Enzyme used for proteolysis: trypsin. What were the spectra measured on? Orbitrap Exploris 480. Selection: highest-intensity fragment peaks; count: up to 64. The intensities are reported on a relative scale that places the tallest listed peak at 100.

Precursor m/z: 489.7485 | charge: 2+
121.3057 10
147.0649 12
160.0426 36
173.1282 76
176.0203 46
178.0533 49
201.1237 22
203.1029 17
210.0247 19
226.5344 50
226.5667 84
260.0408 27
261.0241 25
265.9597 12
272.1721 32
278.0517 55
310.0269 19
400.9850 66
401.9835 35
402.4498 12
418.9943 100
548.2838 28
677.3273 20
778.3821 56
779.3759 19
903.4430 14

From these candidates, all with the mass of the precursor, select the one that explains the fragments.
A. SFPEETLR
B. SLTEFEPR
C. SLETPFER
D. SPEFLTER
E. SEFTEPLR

Choice B (SLTEFEPR). Series b and y, matched ions: 0 for A, 5 for B, 3 for C, 0 for D and 0 for E.

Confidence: firm, 99%
Matched peaks:
mz,ion
272.1721,y2+
548.2838,y4+
677.3273,y5+
778.3821,y6+
201.1237,b2+
173.1282,a2+